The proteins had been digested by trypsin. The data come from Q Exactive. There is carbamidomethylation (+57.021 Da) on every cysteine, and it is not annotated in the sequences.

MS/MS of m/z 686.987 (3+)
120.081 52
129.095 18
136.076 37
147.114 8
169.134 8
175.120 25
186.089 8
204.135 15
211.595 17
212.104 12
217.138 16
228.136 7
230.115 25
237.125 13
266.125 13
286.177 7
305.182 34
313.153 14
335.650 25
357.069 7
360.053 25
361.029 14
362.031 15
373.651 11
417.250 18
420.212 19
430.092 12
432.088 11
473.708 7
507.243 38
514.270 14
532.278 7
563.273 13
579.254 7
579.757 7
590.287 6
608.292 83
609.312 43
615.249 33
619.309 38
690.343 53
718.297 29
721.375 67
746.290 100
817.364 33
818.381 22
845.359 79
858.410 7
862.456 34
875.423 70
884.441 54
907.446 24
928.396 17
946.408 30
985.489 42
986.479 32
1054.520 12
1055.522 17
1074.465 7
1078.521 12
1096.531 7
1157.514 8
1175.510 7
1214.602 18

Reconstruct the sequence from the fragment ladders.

At charge 3+, a precursor m/z of 686.987 gives a neutral mass of 2057.939 Da.

y series, C-terminal end first, starting from the mass of water plus a proton (19.018):
y1 147.114: +128.096 = K
y2 204.135: +57.021 = G
y3 305.182: +101.047 = T
y4 420.212: +115.030 = D
y5 507.243: +87.031 = S
y6 608.292: +101.049 = T
y7 721.375: +113.083 = L/I
y8 884.441: +163.066 = Y
y9 985.489: +101.048 = T
y11 1214.602: +229.113 = a mass that would fit Q + T
Last y -> MH+ (whole peptide): 844.34 = residues not identified by this step

b-ion series, N-terminus onward, starting at 1.007 (a proton):
b ion 615.249: +614.242 = residues not identified by this step
b ion 746.290: +131.041 = M
b ion 845.359: +99.069 = V
b ion 946.408: +101.049 = T
b ion 1074.465: +128.057 = Q
b ion 1175.510: +101.045 = T

These steps get as far as <614.242>MVTQTYLTSDTGK, leaving the gaps open. L = Leu or Ile.

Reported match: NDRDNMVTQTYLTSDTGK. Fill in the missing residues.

614.242 = NDRDN (calculated 614.241)
The whole peptide comes to 2057.932 Da, against 2057.939 measured.

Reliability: 0.99
Peaks accounted for: 746.290 = b6 | 608.292 = y6 | 845.359 = b7 | 721.375 = y7 | 884.441 = y8 | 985.489 = y9 | 507.243 = y5 | 136.076 = imm Y | 305.182 = y3 | 615.249 = b5 | 817.364 = a7 | 946.408 = b8 | 718.297 = a6 | 230.115 = int TQ | 420.212 = y4 | 1214.602 = y11 | 204.135 = y2 | 212.104 = int TQ-H2O | 373.651 = b6++ | 1157.514 = b10-H2O | 147.114 = y1 | 579.757 = b10-H2O++ M+1 | 473.708 = b8++ | 579.254 = b10-H2O++ | 1074.465 = b9 | 1175.510 = b10 | 1096.531 = y10-NH3 | 590.287 = y6-H2O
Likely also present: IMVHQPSGGFQGQASDIER (3+), giving 175.120 = y1 | 417.250 = y3 | 532.278 = y4 | 619.309 = y5 | 690.343 = y6 | 875.423 = y8 | 907.446 = b9 | 1054.520 = b10